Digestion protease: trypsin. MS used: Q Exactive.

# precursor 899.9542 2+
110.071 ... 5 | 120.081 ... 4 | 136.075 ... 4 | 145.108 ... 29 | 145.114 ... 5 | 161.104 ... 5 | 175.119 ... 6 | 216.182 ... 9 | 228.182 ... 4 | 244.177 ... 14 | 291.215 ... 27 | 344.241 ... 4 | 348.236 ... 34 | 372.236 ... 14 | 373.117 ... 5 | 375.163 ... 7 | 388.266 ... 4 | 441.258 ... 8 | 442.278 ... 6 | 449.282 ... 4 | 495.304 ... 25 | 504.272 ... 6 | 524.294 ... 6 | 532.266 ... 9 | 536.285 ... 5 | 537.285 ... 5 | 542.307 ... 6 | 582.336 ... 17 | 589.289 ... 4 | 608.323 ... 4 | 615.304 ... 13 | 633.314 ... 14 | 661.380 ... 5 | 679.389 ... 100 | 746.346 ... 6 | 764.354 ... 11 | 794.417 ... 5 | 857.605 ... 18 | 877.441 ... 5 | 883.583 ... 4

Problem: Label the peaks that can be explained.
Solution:
120.081  Imm-F
145.108  tag ion
216.182  a1
244.177  b1
291.215  y1
344.241  a2
348.236  y2
372.236  b2
495.304  y3
504.272  a3
532.266  b3
582.336  y4
615.304  b4-H2O
633.314  b4
661.380  y5-H2O
679.389  y5
746.346  b5-H2O
764.354  b5
794.417  y6
877.441  b6

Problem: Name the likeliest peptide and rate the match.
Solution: (+144.10)-VQC(+57.02)TMLQDPSFGK(+144.10) - secure, 99%

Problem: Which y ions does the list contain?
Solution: y1, y2, y3, y4, y5 and y6.

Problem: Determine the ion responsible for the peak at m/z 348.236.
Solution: Assignment for m/z 348.236: y2, i.e. the last 2 residues (GK), charge 1+.